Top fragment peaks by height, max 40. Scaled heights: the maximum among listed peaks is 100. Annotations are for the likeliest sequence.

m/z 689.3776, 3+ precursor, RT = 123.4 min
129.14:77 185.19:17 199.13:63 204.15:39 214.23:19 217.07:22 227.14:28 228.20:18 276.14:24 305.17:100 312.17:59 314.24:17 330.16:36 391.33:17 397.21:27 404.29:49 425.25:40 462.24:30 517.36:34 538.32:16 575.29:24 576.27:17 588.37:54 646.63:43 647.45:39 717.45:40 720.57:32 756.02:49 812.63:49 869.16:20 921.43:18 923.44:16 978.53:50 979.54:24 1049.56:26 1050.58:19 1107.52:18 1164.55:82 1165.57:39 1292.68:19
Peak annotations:
204.15 y2 +GK
305.17 y3 +T
404.29 y4 +V
517.36 y5 +L
588.37 y6 +A
717.45 y7 +E
921.43 y9 +GF
978.53 y10 +G
1049.56 y11 +A
1164.55 y12 +D
1292.68 y13 +K
720.57 y14++ +F
756.02 y15++ +A
812.63 y16++ +L
869.16 y17++ +L
217.07 b2 +ES
330.16 b3 +L
314.24 b6++ +LLA
129.14 y1-H2O
312.17 b3-H2O
425.25 b4-H2O
538.32 b5-H2O
646.63 y19+++ or y13++
923.44 b18-NH3++ or b18-H2O++
979.54 y10 isotope
1050.58 y11 isotope
1165.57 y12 isotope
Best match: ESLLLAFKDAGGFEALVTGK
P(correct): 0.99
Competing matches: none close
Molecular formula: C95H152N22O29
Calculated monoisotopic mass: 2065.1096 Da
Precursor mass error: +0.7 ppm
Bond coverage: 16 of 19
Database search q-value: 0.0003
Protein: Plastid lipid-associated protein/fibrillin conserved domain-containing protein (LOC101263678, A0A3Q7FKZ2)
Protein positions: 70-89
Order not fixed by the main ion series: E1-S2, G12-F13, G19-K20

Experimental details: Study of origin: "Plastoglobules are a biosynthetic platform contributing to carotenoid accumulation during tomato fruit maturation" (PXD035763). The origin of the sample is Solanum lycopersicum. Sample details: strain: Micro-Tom; material: fruit plastoglobules. Digestion protease: trypsin. For these measurements the instrument was Orbitrap Exploris 480. Low-resolution MS/MS; allow 0.5 m/z on fragment masses.